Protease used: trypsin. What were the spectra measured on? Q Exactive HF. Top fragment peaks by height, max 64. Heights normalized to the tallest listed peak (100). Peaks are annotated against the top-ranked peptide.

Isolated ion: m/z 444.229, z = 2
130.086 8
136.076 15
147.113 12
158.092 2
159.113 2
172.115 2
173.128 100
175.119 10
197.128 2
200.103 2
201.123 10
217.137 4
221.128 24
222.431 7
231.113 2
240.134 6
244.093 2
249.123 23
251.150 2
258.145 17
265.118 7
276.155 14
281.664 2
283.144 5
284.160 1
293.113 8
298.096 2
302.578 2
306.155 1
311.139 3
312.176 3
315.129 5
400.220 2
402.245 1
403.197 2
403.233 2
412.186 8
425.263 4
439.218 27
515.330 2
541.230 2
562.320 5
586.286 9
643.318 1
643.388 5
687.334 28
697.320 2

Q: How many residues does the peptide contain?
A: Residues: 7.

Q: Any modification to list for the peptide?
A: Negative.

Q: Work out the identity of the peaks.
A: 130.086: y1-NH3; 136.076: Imm-Y; 147.113: y1; 173.128: a2; 201.123: b2; 221.128: int. TF-CO; 231.113: int. TF-H2O; 249.123: int. TF; 258.145: y2-H2O; 265.118: int. YE-CO; 276.155: y2; 283.144: int. FY-CO; 284.160: b3-H2O; 293.113: int. YE; 311.139: int. FY; 412.186: int. TFY; 439.218: y3; 541.230: int. TFYE; 586.286: y4; 687.334: y5

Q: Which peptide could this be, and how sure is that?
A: SITFYEK 99%
Another precursor seems to contribute: AGADIVSVHC(+57.02)EQSSTIHLHR/5 at m/z 444.22, with 175.119: y1; 200.103: b3; 312.176: y2; 315.129: b4; 425.263: y3; 562.320: y4